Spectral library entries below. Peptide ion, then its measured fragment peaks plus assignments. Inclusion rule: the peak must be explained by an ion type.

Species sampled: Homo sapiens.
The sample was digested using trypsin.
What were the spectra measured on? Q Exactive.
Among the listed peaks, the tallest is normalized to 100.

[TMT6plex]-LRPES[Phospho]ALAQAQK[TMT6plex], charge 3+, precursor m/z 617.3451
[200.103:8] [int(AQ)]
[230.170:100] [tag ion]
[315.259:6] [a1]
[343.253:8] [b1]
[363.228:26] [b4++]
[376.275:67] [y1]
[397.739:48] [b5-H3PO4++]
[433.258:26] [b6-H3PO4++]
[482.328:19] [b2-NH3]
[487.307:16] [y2-NH3]
[489.800:13] [b7-H3PO4++]
[499.352:6] [b2]
[504.334:33] [y2]
[525.320:14] [b8-H3PO4++]
[575.372:38] [y3]
[584.690:9] [parent-H3PO4+++]
[589.348:11] [b9-H3PO4++]
[686.401:16] [y4-NH3]
[703.428:14] [y4]
[725.450:6] [b4]
[774.464:16] [y5]
[865.509:8] [b6-H3PO4]
[978.596:7] [b7-H3PO4]
[1049.631:7] [b8-H3PO4]
Reliability: strong, 90%

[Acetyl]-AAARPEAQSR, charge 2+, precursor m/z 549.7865
[112.086:27] [immonium R-NH3]
[114.055:10] [b1]
[115.086:36] [int(AA-CO)]
[143.081:26] [int(AA)]
[158.092:20] [y1-NH3]
[175.118:54] [y1]
[185.092:74] [b2]
[227.102:21] [int(PE)]
[256.128:11] [b3]
[412.230:20] [b4]
[413.713:11] [y7-NH3++]
[426.199:7] [int(PEAQ)]
[461.245:24] [y4]
[590.289:10] [y5]
[610.328:11] [a6]
[638.325:34] [b6]
[670.314:11] [y6-NH3]
[681.366:17] [a7]
[687.341:100] [y6]
[709.365:8] [b7]
[809.430:9] [a8]
[826.415:11] [y7-NH3]
[837.421:12] [b8]
[897.447:15] [y8-NH3]
Reliability: very strong, 99%

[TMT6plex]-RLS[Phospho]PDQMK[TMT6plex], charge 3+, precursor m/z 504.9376
[112.087:17] [immonium R-NH3]
[193.639:48] [b1++]
[230.170:100] [tag ion]
[284.691:58] [b3-H3PO4++]
[376.275:68] [y1]
[386.273:9] [b1]
[390.731:31] [b5-H3PO4++]
[454.759:6] [b6-H3PO4++]
[472.279:18] [parent-H3PO4+++]
[482.328:9] [b2-NH3]
[507.315:23] [y2]
[568.376:9] [b3-H3PO4]
[618.346:19] [y3-NH3]
[635.373:20] [y3]
[750.398:7] [y4]
[847.452:7] [y5]
Reliability: very strong, 99%

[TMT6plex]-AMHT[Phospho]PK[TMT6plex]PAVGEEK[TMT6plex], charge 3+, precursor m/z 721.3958
[110.071:10] [immonium H]
[230.170:100] [tag ion]
[273.213:13] [a1]
[301.207:27] [b1]
[376.276:18] [y1]
[404.253:9] [a2]
[432.248:25] [b2]
[505.318:10] [y2]
[541.310:8] [a3]
[553.830:9] [b6-H3PO4++]
[569.307:11] [b3]
[623.412:3] [int(PK[TMT6plex]PA)]
[652.344:42] [b4-H3PO4]
[688.735:14] [parent-H3PO4+++]
[691.382:18] [y4]
[706.930:25] [y9++]
[790.450:9] [y5]
[816.985:3] [y11-H3PO4++]
[861.493:4] [y6]
[940.538:4] [y7-H2O]
[958.540:46] [y7]
Reliability: very strong, 99%